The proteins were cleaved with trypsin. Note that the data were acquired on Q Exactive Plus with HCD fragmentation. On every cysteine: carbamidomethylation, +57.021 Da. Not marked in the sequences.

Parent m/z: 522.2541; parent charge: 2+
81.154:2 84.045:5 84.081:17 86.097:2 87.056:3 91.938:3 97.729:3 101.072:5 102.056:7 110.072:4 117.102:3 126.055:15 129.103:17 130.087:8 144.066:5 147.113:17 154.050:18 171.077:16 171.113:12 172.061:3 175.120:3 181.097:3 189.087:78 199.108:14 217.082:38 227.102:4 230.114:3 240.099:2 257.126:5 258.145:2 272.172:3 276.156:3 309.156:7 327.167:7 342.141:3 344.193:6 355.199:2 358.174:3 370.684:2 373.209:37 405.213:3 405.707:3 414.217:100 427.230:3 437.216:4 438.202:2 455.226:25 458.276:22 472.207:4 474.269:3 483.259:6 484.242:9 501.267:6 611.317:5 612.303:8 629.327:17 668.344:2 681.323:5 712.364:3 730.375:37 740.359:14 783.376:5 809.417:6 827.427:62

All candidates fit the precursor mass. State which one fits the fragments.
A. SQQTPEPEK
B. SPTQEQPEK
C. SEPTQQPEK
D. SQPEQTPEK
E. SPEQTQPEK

(C)
Matched ions (b and y): 3 for A, 4 for B, 9 for C, 3 for D and 5 for E.

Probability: 99%
Interpreted peaks: 147.11 = y1 | 276.16 = y2 | 373.21 = y3 | 501.27 = y4 | 629.33 = y5 | 730.38 = y6 | 827.43 = y7 | 414.22 = y7++ | 217.08 = b2 | 129.10 = y1-H2O | 130.09 = y1-NH3 | 258.15 = y2-H2O | 355.20 = y3-H2O | 483.26 = y4-H2O | 484.24 = y4-NH3 | 611.32 = y5-H2O | 612.30 = y5-NH3 | 712.36 = y6-H2O | 809.42 = y7-H2O | 405.21 = y7-H2O++ | 405.71 = y7-NH3++ | 189.09 = a2 | 171.11 = int PT-CO | 181.10 = int PT-H2O | 199.11 = int PT | 227.10 = int EP | 230.11 = int TQ | 257.13 = int QQ | 309.16 = int PTQ-H2O | 327.17 = int PTQ | 358.17 = int TQQ | 455.23 = int PTQQ | 681.32 = int PTQQPE | 84.05 = imm. E-H2O | 84.08 = imm. K-NH3 | 101.07 = imm. Q | 102.06 = imm. E